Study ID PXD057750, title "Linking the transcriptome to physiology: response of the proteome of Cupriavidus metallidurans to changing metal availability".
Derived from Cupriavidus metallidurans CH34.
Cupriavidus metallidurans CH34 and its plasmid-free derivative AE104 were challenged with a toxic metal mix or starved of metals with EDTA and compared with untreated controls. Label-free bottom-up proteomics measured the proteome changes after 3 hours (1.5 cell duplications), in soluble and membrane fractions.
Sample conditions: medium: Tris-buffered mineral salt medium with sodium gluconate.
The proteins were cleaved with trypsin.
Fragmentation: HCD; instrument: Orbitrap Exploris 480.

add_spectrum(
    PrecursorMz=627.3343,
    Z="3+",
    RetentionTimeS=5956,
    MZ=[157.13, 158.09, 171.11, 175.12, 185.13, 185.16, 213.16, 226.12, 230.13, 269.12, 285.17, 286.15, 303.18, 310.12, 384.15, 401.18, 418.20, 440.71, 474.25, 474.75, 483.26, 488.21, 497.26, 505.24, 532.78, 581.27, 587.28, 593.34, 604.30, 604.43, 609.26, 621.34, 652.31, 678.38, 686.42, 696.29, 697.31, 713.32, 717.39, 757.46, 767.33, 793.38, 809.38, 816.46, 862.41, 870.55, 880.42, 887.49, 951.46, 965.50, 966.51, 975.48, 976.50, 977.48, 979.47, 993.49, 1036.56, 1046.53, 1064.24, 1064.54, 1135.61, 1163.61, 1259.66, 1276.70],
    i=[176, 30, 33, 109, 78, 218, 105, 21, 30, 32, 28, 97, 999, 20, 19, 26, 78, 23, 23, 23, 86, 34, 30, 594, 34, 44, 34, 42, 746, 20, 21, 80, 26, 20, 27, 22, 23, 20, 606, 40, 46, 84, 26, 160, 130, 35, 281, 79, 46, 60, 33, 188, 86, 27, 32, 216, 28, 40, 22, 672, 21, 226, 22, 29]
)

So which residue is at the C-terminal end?
That is arginine (R).

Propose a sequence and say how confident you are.
- ALLDAHGDSLAVLVSDQR [99%]

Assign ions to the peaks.
303.18 (y(2)) | 604.30 (y(5)) | 1064.54 (b(11)) | 717.39 (y(6)) | 505.24 (y(4)) | 880.42 (b(9)) | 1163.61 (b(12)) | 185.16 (internal VL-CO) | 993.49 (b(10)) | 975.48 (b(10)-H2O) | 157.13 (a(2)) | 816.46 (y(7)) | 862.41 (b(9)-H2O) | 175.12 (y(1)) | 213.16 (internal VL) | 286.15 (y(2)-NH3) | 793.38 (b(8)) | 621.34 (b(6)) | 887.49 (y(8)) | 418.20 (y(3)) | 185.13 (b(2)) | 593.34 (a(6)) | 1046.53 (b(11)-H2O) | 532.78 (b(11)++) | 488.21 (y(4)-NH3) | 587.28 (y(5)-NH3) | 171.11 (internal AV) | 497.26 (b(10)++) | 158.09 (y(1)-NH3) | 1276.70 (b(13)) | 285.17 (y(2)-H2O) | 401.18 (y(3)-NH3) | 440.71 (b(9)++) | 1259.66 (y(12)) | 1135.61 (a(12)) | 310.12 (internal HGD)